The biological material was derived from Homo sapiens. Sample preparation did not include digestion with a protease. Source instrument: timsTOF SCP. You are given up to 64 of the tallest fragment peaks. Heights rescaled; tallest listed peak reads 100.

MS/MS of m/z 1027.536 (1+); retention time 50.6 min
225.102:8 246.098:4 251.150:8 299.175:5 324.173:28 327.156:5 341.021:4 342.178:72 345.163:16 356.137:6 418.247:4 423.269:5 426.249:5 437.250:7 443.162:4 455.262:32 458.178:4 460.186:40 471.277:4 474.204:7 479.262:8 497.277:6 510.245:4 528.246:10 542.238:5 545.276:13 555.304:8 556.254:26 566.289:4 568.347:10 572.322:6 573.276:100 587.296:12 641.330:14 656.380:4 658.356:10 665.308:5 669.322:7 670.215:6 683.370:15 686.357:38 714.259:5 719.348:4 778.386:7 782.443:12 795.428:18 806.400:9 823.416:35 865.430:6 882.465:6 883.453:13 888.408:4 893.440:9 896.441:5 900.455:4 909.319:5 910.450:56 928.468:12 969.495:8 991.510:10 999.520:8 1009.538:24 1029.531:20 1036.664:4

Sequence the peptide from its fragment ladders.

For precursor m/z 1027.536 and charge 1+: neutral mass 1026.529 Da.

Here is the y series, read from the C-terminus and starting from water plus a proton (19.018):
y(n) 342.178: +323.160 = a stretch of undetermined residues
y(n) 455.262: +113.084 = L/I
y(n) 568.347: +113.085 = L/I
y(n) 683.370: +115.023 = D
y(n) 782.443: +99.073 = V
Interval from the last y ion to the full peptide (MH+): 245.09 = tentatively M + N, order unknown

In the b series, reading runs from the N-terminus and begins at a proton (1.007):
b(n) 345.163: +344.156 = a stretch of undetermined residues
b(n) 460.186: +115.023 = D
b(n) 573.276: +113.090 = L/I
b(n) 686.357: +113.081 = L/I
b(n) 823.416: +137.059 = H
b(n) 910.450: +87.034 = S
What remains between the final b ion and the whole peptide (MH+, less water)? 99.08 = V

What the steps support is {245.09}VDLLHSV; they leave the rest open. Mass does not tell L from I, so L stands for either.

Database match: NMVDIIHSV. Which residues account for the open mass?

The gap of 245.09 is NM, calculated 245.083.
The whole peptide comes to 1026.517 Da, against 1026.529 measured.

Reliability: 99%
Labelled peaks: internal HS at 225.102, internal IH at 251.150, y3-18 at 324.173, y3 at 342.178, b3 at 345.163, y4-18 at 437.250, b4-17 at 443.162, y4 at 455.262, b4 at 460.186, internal DIIH at 479.262, a5 at 545.276, y5 at 568.347, b5 at 573.276, a6 at 658.356, b6-17 at 669.322, y6 at 683.370, b6 at 686.357, y7 at 782.443, a7 at 795.428, b7 at 823.416, a8 at 882.465, b8 at 910.450